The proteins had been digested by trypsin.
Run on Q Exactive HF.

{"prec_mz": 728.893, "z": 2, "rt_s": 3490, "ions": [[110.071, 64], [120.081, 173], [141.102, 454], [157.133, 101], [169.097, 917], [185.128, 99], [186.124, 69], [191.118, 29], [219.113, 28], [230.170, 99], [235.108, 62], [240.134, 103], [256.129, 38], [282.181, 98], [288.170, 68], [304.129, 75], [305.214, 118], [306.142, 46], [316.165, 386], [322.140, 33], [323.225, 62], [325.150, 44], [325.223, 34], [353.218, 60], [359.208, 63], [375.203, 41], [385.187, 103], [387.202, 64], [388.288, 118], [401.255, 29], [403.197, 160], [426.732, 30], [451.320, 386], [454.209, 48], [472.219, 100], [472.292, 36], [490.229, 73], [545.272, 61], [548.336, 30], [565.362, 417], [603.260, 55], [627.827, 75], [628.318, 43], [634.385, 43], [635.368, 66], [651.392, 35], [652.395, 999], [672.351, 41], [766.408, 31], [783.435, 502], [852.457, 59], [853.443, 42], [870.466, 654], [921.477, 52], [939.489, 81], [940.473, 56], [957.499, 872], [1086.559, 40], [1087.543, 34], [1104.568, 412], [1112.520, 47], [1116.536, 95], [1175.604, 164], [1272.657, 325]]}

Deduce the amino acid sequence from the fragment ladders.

The 2+ precursor ion, m/z 728.893, has neutral mass 1455.771 Da.

From the C-terminus, the y series, with water plus one proton (19.018) as its origin:
y1 451.320: +432.302 = K(+304.21)
y2 565.362: +114.042 = N
y3 652.395: +87.033 = S
y4 783.435: +131.040 = M
y5 870.466: +87.031 = S
y6 957.499: +87.033 = S
y7 1104.568: +147.069 = F
y8 1175.604: +71.036 = A
y9 1272.657: +97.053 = P
From the final y ion to the whole peptide (MH+): 184.12 = possibly A + L/I (order not shown)

b series, reading in from the N-terminus, initial value a proton (1.007):
b2 185.128: +184.121 = possibly A + L/I (order not shown)
b3 282.181: +97.053 = P
b4 353.218: +71.037 = A

From these steps alone: <gap 184.121>PAFSSMSNK[TMTpro].

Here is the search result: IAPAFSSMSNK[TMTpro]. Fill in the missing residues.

The gap of 184.121 is IA, calculated 184.121.
The whole peptide comes to 1455.772 Da, against 1455.771 measured.

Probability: 0.99
Peak identities: {"451.320": "y1", "565.362": "y2", "652.395": "y3", "783.435": "y4", "870.466": "y5", "957.499": "y6", "1104.568": "y7", "1175.604": "y8", "1272.657": "y9", "672.351": "y10(2+)", "185.128": "b2", "282.181": "b3", "353.218": "b4", "548.336": "y2-NH3", "634.385": "y3-H2O", "635.368": "y3-NH3", "766.408": "y4-NH3", "852.457": "y5-H2O", "853.443": "y5-NH3", "426.732": "y5-H2O(2+)", "939.489": "y6-H2O", "940.473": "y6-NH3", "1086.559": "y7-H2O", "1087.543": "y7-NH3", "627.827": "y9-H2O(2+)", "628.318": "y9-NH3(2+)", "157.133": "a2", "325.223": "a4", "141.102": "internal AP-CO", "169.097": "internal AP", "191.118": "internal AF-CO", "219.113": "internal AF", "235.108": "internal FS", "240.134": "internal APA", "304.129": "internal FSS-H2O", "316.165": "internal PAF", "322.140": "internal FSS", "387.202": "internal APAF", "403.197": "internal PAFS", "490.229": "internal PAFSS", "120.081": "immonium F", "305.214": "cleaved tag"}